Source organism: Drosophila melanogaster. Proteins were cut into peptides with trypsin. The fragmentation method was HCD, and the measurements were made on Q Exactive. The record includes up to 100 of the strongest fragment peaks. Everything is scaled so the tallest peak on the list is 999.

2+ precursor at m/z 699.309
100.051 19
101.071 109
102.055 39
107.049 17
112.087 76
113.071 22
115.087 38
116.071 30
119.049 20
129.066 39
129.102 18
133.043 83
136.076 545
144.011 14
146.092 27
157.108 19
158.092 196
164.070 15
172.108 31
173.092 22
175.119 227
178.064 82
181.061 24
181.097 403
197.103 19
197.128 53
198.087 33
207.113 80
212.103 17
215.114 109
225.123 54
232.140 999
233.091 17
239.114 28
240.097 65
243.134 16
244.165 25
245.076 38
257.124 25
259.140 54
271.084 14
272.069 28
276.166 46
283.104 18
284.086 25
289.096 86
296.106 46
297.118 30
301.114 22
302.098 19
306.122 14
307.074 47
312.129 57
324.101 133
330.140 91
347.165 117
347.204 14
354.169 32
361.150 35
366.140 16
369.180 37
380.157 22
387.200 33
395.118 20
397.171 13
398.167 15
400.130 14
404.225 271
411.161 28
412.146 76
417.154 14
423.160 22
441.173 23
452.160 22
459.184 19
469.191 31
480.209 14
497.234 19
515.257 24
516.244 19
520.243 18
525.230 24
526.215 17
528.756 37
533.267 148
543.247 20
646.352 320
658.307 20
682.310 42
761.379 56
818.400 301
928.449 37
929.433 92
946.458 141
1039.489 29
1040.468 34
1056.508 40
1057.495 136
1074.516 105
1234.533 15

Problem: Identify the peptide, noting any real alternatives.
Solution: YC[+57.0215]QQGDIEGATR [99%]

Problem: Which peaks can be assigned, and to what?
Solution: 136.076 (Y immonium), 646.352 (y6), 818.400 (y8), 404.225 (y4), 175.119 (y1), 158.092 (y1-NH3), 533.267 (y5), 946.458 (y9), 1057.495 (y10-NH3), 324.101 (b2), 101.071 (Q immonium), 1074.516 (y10), 929.433 (y9-NH3), 289.096 (internal C[+57.0215]Q), 133.043 (C(cam) immonium), 112.087 (R-NH3 immonium), 761.379 (y7), 225.123 (internal IE-H2O), 259.140 (y2-NH3), 276.166 (y2), 296.106 (a2), 1056.508 (y10-H2O), 129.066 (internal GA), 102.055 (E immonium), 928.449 (y9-H2O), 528.756 (y10-H2O++), 387.200 (y4-NH3), 257.124 (internal QQ), 515.257 (y5-H2O), 452.160 (b3), 173.092 (internal AT), 301.114 (internal QGD), 516.244 (y5-NH3), 157.108 (y1-H2O), 243.134 (internal IE), 347.204 (y3), 417.154 (internal C[+57.0215]QQ)

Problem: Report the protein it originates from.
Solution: Leucine-rich PPR motif-containing protein, mitochondrial (bsf, Q9VJ86), residues 185 to 196.

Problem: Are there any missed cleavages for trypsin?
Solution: Missed cleavages: none.

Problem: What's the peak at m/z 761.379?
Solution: The ion observed at m/z 761.379 is y7. It represents the last 7 residues (DIEGATR), charge 1+.